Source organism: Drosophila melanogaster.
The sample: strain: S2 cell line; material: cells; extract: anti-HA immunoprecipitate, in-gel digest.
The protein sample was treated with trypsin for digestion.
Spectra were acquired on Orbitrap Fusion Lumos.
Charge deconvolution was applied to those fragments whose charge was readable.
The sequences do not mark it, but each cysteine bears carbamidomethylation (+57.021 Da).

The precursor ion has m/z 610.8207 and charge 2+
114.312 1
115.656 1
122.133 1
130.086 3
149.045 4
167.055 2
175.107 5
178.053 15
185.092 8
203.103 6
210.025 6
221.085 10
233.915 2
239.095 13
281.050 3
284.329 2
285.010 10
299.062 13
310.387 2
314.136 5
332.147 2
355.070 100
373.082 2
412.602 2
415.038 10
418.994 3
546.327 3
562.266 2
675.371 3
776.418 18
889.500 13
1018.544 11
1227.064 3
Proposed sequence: TTEITENTALK
P(correct): 99%
Next best: none found
PTMs: none
Elemental formula: C51H89N13O21
Calculated monoisotopic mass: 1219.6296 Da
Mass error: -2.3 ppm
Taxon: Drosophila melanogaster
Measured neutral mass: 1219.627 Da
Fragment ions:
114.312 1 n/a
115.656 1 n/a
122.133 1 n/a
130.086 3 y1-NH3
149.045 4 n/a
167.055 2 n/a
175.107 5 a2
178.053 15 n/a
185.092 8 b2-H2O
203.103 6 b2
210.025 6 n/a
221.085 10 n/a
233.915 2 n/a
239.095 13 n/a
281.050 3 n/a
284.329 2 n/a
285.010 10 n/a
299.062 13 n/a
310.387 2 n/a
314.136 5 b3-H2O
332.147 2 b3
355.070 100 n/a
373.082 2 n/a
412.602 2 n/a
415.038 10 n/a
418.994 3 n/a
546.327 3 y5
562.266 2 n/a
675.371 3 y6
776.418 18 y7
889.500 13 y8
1018.544 11 y9
1227.064 3 n/a